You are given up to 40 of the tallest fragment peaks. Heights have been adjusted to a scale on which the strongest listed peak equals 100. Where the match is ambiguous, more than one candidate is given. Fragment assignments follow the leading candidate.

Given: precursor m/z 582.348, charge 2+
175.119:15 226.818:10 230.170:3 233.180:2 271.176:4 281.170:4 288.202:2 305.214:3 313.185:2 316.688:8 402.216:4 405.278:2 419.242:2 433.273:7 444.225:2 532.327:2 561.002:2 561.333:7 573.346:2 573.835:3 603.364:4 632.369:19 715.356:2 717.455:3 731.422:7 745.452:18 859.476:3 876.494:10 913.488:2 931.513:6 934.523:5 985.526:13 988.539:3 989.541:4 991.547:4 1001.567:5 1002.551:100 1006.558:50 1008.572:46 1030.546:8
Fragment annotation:
- 175.119: y1
- 271.176: y2-NH3
- 288.202: y2
- 305.214: whole tag
- 313.185: internal QAL
- 402.216: y3-NH3
- 405.278: a1
- 419.242: y3
- 433.273: b1
- 444.225: internal QALM
- 532.327: y4
- 561.333: b2
- 573.346: parent-H2O^2
- 573.835: parent-NH3^2
- 603.364: y5
- 632.369: b3
- 717.455: a4
- 731.422: y6
- 745.452: b4
- 876.494: b5
Proposed sequence: [+304.2071]-QQALMLR (0.99)
Calculated monoisotopic mass: 1162.6817 Da
Matched intensity: 30%
Measured neutral mass: 1162.681 Da
Order not shown by the fragments: none

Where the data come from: Peptides were generated by digestion with trypsin. Mass spectrometer used: Orbitrap Fusion Lumos.